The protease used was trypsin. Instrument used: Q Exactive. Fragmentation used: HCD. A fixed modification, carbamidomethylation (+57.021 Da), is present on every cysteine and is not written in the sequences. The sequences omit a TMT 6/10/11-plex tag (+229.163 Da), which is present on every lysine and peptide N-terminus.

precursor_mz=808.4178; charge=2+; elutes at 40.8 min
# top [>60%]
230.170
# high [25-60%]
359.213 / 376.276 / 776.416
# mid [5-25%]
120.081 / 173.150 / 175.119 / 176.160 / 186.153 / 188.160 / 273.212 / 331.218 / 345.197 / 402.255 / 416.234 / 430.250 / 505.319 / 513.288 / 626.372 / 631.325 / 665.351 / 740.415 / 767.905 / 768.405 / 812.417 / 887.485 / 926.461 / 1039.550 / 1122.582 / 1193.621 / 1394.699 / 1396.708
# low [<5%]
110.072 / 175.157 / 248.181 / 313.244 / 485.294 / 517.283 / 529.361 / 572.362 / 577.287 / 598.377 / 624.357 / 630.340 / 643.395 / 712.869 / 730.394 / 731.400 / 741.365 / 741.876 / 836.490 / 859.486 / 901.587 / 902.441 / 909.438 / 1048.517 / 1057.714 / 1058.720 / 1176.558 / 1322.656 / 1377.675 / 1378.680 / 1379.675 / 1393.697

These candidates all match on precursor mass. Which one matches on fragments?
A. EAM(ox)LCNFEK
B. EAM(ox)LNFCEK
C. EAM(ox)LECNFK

Selected: B, EAM(ox)LNFCEK.

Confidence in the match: very high, 99%
Peak labels:
mz,ion
120.081,imm(F)
230.170,cleaved tag
331.218,a1
359.213,b1
376.276,y1
402.255,a2
430.250,b2
505.319,y2
513.288,b3-CH4SO
577.287,b3
626.372,b4-CH4SO
665.351,y3
740.415,b5-CH4SO
776.416,precursor-CH4SO^2+
812.417,y4
887.485,b6-CH4SO
909.438,y5-NH3
926.461,y5
1039.550,y6
1122.582,y7-CH4SO
1176.558,b8-CH4SO
1193.621,y8-CH4SO